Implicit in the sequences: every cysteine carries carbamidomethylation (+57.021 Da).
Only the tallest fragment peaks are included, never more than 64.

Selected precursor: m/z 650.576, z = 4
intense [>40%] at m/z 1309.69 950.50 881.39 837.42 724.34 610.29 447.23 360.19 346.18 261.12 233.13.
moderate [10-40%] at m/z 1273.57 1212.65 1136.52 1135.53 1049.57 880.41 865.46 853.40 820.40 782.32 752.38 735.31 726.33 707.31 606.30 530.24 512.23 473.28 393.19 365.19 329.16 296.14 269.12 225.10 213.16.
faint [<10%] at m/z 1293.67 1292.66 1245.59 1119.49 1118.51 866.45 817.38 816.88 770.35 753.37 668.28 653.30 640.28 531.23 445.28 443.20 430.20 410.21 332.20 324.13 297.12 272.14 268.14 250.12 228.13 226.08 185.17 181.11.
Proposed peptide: QGGAFSHGGVPSAHPYVLLNYTGNR
How sure: 90%
Modified residues: none
Calculated monoisotopic mass: 2598.2728 Da
Share of listed intensity explained: 83%
Bonds covered: 8 of 24
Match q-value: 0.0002
Residues the ladder does not order: Q1-H14, P15-Y16, G23-R25
Ions assigned:
185.17,int(VL-28)
213.16,int(VL)
225.10,b3-18
226.08,b3-17
228.13,int(LN)
233.13,int(PY-28)
261.12,int(PY)
272.14,y2-17
296.14,b4-18
297.12,b4-17
329.16,y3-17
346.18,y3
360.19,int(PYV)
393.19,int(PSAH)
410.21,y7-18^2
430.20,y4-17
443.20,b5-18
447.23,y4
473.28,int(PYVL)
530.24,b6-18
610.29,y5
653.30,int(PSAHPY)
668.28,b7-17
707.31,y6-17
724.34,y6
782.32,b9-17
816.88,b17-17^2
817.38,b17-17^2 M+1
820.40,y7-17
837.42,y7
880.41,b10-18
881.39,b10-17
950.50,y8
1049.57,y9
1135.53,b13-18
1136.52,b13-17
1273.57,b14-17
1292.66,y11-17
1293.67,y11-17 M+1
1309.69,y11

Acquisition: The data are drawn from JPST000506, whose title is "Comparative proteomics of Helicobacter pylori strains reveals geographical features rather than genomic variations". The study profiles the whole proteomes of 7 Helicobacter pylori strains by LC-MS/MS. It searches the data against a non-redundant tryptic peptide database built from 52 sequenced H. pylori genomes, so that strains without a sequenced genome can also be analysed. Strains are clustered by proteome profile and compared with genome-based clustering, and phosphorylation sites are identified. Sample details: organism: Helicobacter pylori. Proteolysis was carried out with trypsin.